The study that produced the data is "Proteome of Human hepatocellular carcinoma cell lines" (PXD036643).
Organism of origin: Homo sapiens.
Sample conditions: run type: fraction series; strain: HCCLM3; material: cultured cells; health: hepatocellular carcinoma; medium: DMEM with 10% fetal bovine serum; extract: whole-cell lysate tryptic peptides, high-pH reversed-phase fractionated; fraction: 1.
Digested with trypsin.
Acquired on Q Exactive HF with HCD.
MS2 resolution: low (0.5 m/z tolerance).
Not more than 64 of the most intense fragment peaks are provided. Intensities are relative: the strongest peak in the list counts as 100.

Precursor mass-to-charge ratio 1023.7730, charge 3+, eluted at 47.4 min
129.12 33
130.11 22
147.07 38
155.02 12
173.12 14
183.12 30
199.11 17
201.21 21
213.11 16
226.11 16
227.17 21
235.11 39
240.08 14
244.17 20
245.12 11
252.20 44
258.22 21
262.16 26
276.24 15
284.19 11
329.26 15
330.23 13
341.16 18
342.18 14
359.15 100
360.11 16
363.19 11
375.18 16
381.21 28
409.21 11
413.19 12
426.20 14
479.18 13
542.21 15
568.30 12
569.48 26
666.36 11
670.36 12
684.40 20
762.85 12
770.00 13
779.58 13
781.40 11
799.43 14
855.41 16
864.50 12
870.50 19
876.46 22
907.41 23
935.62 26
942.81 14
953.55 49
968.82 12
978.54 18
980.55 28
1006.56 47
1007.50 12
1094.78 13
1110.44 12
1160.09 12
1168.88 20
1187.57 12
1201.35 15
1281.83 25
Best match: NHETDGGSAHGDDDDDGPHFEPVVPLPDK (probable, 90%)
Theoretical neutral mass: 3068.3020 Da | Matched intensity: 36% | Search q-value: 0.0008 | Source protein: E3 SUMO-protein ligase RanBP2 (RANBP2, P49792) | Protein positions: 1153-1181
Assigned peaks:
| m/z | ion |
|---|---|
| 147.07 | y(1) |
| 262.16 | y(2) |
| 359.15 | y(3) |
| 569.48 | y(5) |
| 864.50 | y(8) |
| 252.20 | b(2) |
| 381.21 | b(3) |
| 1006.56 | b(10) |
| 129.12 | y(1)-H2O |
| 244.17 | y(2)-H2O |
| 341.16 | y(3)-H2O |
| 235.11 | b(2)-NH3 |
| 363.19 | b(3)-H2O |
| 360.11 | y(3) iso1 |
| 1007.50 | b(10) iso1 |